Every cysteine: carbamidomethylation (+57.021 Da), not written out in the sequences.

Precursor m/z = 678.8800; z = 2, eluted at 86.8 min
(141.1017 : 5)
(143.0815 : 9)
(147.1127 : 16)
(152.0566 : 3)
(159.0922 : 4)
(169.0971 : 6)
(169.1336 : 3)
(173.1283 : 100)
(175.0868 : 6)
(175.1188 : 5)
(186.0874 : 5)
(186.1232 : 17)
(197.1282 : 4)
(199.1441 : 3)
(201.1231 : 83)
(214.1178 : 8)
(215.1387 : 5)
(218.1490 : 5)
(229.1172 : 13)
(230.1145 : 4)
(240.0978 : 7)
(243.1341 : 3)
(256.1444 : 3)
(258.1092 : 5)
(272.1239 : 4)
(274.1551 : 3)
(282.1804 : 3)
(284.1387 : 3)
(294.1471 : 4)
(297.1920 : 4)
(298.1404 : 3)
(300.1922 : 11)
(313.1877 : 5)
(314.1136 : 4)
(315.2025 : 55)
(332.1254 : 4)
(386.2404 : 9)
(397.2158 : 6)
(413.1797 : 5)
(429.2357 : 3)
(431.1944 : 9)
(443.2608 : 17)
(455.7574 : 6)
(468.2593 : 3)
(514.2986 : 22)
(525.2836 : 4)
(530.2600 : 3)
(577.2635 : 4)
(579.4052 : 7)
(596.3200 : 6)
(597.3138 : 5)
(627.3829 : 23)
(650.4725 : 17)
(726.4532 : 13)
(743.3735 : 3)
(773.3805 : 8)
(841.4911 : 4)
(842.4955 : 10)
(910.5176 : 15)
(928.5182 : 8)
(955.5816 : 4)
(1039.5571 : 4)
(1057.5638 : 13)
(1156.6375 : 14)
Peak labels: y1 +K 147.11, y2 +A 218.15, y3 +P 315.20, y4 +A 386.24, y5 +G 443.26, y6 +A 514.30, y7 +L 627.38, y8 +V 726.45, y9 +W(+15.99) 928.52, y10 +E 1057.56, y11 +V 1156.64, b2 +TV 201.12, b3 +V 300.19, b4 +E 429.24, y3-18 297.19, y10-18 1039.56, b3-18 282.18, a2 173.13, int AP-28 141.10, int AP 169.10, int VV 199.14, int VE 229.12, int LAGA 313.19, int EW(+15.99)-18 314.11, int EW(+15.99) 332.13, int VEW(+15.99)-18 413.18, int VEW(+15.99) 431.19, int VVEW(+15.99) 530.26, imm. W 159.09
Putative peptide: TVVEW(+15.99)VLAGAPAK
Probability: 90%
Modified residues: oxidation on W5
Precursor mass error: +0.4 ppm
Matched intensity: 69%
Bonds covered: 11 of 12
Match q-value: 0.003
Protein match: Cytochrome c551/c552 h16_A3570 (Rmet_3424, Q1LHT0)
Species: Cupriavidus metallidurans
Precursor neutral mass: 1355.745 Da

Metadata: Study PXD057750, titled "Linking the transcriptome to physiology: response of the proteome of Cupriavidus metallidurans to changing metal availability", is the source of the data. The sample was taken from Cupriavidus metallidurans CH34. Sample conditions: medium: Tris-buffered mineral salt medium with sodium gluconate. The digest was prepared with trypsin. Instrument: Orbitrap Exploris 480; fragmentation: HCD.